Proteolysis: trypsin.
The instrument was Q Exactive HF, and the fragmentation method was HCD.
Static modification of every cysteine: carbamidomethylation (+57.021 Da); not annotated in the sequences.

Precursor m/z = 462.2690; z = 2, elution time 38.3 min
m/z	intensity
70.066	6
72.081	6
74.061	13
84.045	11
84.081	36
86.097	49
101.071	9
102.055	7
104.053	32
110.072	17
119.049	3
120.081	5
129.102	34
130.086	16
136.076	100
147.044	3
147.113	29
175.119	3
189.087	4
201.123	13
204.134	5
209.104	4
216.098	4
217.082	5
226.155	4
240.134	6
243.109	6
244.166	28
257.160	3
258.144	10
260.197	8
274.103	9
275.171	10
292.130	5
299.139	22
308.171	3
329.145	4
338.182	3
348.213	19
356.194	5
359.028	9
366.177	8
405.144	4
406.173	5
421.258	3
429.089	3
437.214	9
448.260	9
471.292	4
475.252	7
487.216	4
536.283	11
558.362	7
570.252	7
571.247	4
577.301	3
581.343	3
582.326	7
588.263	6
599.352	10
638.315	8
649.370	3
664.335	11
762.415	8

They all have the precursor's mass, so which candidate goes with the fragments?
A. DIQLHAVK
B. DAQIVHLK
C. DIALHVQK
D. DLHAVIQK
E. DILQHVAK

D fits best. Matched b and y ion counts: 2 for A, 3 for B, 4 for C, 9 for D and 3 for E.

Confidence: 0.99
Peak identities: 72.081 Imm-V, 84.045 Imm-Q-NH3, 84.081 Imm-K-NH3, 86.097 Imm-L/I, 101.071 Imm-Q, 110.072 Imm-H, 129.102 y1-H2O, 130.086 y1-NH3, 147.113 y1, 201.123 a2, 244.166 y4(2+), 257.160 y2-H2O, 258.144 y2-NH3, 275.171 y2, 308.171 int(HAV), 338.182 a3, 348.213 y6(2+), 366.177 b3, 421.258 int(LHAV), 437.214 b4, 536.283 b5, 558.362 y5, 649.370 b6
Looks chimeric with: KDNETMSEGMIK (3+, m/z 461.55): 260.197 y2, 448.260 y4, 487.216 b4, 577.301 y5, 588.263 b5, 664.335 y6